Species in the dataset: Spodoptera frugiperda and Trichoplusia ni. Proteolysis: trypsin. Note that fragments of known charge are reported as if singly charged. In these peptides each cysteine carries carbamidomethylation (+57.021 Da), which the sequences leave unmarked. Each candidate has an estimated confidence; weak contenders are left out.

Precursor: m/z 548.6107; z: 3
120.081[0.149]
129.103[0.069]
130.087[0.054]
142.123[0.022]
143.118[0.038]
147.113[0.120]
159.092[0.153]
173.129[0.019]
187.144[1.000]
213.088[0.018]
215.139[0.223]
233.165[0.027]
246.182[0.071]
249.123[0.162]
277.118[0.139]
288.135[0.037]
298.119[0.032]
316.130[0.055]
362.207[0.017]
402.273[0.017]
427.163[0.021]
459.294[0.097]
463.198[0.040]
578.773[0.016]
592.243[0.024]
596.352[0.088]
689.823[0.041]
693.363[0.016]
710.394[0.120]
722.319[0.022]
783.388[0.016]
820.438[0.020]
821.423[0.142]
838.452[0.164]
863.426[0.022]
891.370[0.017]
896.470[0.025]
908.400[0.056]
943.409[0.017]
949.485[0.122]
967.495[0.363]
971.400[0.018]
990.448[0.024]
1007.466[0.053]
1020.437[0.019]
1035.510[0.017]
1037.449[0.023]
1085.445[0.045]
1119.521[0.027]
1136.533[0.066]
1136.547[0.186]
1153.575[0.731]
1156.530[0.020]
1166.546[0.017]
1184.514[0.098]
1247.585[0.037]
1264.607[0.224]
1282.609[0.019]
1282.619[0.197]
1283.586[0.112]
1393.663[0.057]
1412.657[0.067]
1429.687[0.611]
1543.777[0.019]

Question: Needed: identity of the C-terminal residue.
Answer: The residue is lysine (K).

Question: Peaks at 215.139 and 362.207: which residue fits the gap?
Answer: The gap equals 147.068 and corresponds to phenylalanine (F), which has a residue mass of 147.068.

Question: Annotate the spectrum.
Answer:
187.144,a2
1153.575,y10
1429.687,y12
967.495,y9
1264.607,y11-H2O
215.139,b2
1282.619,y11
1136.547,y10-NH3
838.452,y8
249.123,int. FE-CO
159.092,Imm-W
120.081,Imm-F
821.423,y8-NH3
277.118,int. FE
949.485,y9-H2O
147.113,y1
710.394,y7
459.294,y5
596.352,y6
246.182,y2
129.103,y1-H2O
1412.657,y12-NH3
316.130,int. EW
130.087,y1-NH3
463.198,int. FEW
288.135,int. EW-CO
298.119,int. EW-H2O
592.243,int. FEWE
173.129,y3^2+
402.273,y4
362.207,b3
693.363,y7-NH3

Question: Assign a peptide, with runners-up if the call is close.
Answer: {"TLFEWEQNHGGVVK": "near certain, 99%"}

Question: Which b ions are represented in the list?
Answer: b2 and b3.

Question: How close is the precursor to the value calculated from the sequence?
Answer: Error in ppm: -0.1 (calculated m/z 548.6107).